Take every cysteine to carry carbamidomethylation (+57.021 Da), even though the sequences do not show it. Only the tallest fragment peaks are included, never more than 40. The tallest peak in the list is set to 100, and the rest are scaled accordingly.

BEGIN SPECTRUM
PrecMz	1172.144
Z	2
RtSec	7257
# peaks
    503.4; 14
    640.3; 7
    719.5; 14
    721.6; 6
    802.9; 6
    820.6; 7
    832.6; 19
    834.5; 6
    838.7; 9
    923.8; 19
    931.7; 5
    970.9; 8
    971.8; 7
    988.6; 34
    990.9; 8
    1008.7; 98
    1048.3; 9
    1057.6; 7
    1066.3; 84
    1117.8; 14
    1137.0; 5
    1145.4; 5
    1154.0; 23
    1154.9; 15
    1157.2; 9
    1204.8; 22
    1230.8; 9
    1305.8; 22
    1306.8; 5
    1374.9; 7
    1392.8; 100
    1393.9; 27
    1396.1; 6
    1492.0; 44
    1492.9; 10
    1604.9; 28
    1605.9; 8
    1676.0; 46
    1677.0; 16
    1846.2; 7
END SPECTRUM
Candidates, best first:
- VLN(+0.98)GLGIALVSTSEGVITDKEAR (confidence 0.95)
Intensity explained: 84% | Backbone bonds with an ion: 15 of 22 | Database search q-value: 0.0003 | Source protein: Small ribosomal subunit protein uS8 (rpsH, A6QJ78) | Observed mass: 2342.273 Da | Residues whose order the peaks leave open: V1-L2, G4-L5, G6-I7, T18-D19, K20-R23
Marked peaks: 503.4 -> y4 | 719.5 -> y6 | 832.6 -> y7 | 931.7 -> y8 | 988.6 -> y9 | 1117.8 -> y10 | 1204.8 -> y11 | 1305.8 -> y12 | 1392.8 -> y13 | 1492.0 -> y14 | 1604.9 -> y15 | 802.9 -> y15^2 | 1676.0 -> y16 | 838.7 -> y16^2 | 1846.2 -> y18 | 1008.7 -> y20^2 | 1066.3 -> y21^2 | 1374.9 -> y13-18 | 721.6 -> b8-18 | 834.5 -> b9-18 | 923.8 -> y18^2 or a10 | 1306.8 -> y12 M+1 | 1393.9 -> y13 M+1 | 1492.9 -> y14 M+1 | 1605.9 -> y15 M+1 | 1677.0 -> y16 M+1

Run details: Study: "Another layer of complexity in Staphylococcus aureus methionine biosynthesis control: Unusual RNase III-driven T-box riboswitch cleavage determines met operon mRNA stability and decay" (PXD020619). Origin (species): Staphylococcus aureus subsp. aureus str. Newman. Conditions of this sample: strain: Newman; material: cells; medium: chemically defined medium without methionine; treatment: methionine addition after methionine deprivation; dose: 10 mM methionine; time: 240 min after methionine addition; method: Orbitrap Elite, label-free. The digesting enzyme was trypsin. The peptide ions were fragmented by CID. Fragments were measured at unit resolution, so match them within 0.5 m/z.